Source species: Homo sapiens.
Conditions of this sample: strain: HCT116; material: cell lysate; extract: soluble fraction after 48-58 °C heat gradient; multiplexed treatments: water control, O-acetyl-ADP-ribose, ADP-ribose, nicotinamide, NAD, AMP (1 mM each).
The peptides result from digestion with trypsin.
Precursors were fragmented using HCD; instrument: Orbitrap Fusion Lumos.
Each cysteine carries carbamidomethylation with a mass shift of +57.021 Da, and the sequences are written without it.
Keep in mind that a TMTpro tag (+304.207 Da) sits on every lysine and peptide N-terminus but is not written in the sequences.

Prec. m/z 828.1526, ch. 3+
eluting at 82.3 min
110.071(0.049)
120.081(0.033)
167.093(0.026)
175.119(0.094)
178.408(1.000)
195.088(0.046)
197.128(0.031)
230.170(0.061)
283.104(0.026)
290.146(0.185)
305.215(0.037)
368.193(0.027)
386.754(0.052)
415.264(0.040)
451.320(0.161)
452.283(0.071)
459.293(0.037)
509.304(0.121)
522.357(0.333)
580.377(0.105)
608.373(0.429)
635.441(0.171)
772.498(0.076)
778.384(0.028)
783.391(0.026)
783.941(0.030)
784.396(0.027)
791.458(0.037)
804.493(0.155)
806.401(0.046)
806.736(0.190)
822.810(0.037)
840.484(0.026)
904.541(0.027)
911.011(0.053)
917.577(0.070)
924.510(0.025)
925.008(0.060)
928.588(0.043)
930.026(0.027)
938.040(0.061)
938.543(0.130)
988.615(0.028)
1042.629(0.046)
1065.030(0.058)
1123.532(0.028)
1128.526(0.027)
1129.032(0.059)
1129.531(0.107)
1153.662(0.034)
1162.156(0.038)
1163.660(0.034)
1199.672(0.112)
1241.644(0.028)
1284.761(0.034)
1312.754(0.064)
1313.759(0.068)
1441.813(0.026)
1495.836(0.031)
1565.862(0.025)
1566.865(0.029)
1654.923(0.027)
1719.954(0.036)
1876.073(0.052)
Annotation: y1 +K = 451.320, y2 +A = 522.357, y3 +I = 635.441, y4 +H = 772.498, y4++ = 386.754, y5++ +G = 415.264, y6 +V = 928.588, y7 +N = 1042.629, y13 = 1565.862, y16++ +PVI = 938.040, b1 +F = 452.283, b2 +G = 509.304, b3 +V = 608.373, b5 +PV = 804.493, b6 +I = 917.577, b7 +A = 988.615, b10 +D[Dehydrated]GG = 1199.672, b11 +I = 1312.754, b16++ = 924.510, y8-NH3 = 1153.662, a3 = 580.377, a11 = 1284.761, int. GH-CO = 167.093, int. GH = 195.088, int. VP = 197.128, int. AD[Dehydrated]GG = 283.104, imm. H = 110.071, imm. F = 120.081, intact tag = 305.215, y16++ isotope = 938.543, b11 isotope = 1313.759, y13 isotope = 1566.865
Candidate: FGVPVIAD[Dehydrated]GGIQNVGHIAK
Confidence in the match: 85%
Also possible: something else (15%)
Modified residues: dehydration on D8 | Chemical formula: C102[13C]14H186N26[15N]4O29 | Theoretical neutral mass: 2481.4353 Da | Cleavages seen: 15 of 18 | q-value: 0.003 | Observed mass: 2481.436 Da | Residues the ladder does not order: P4-V5, D8-G10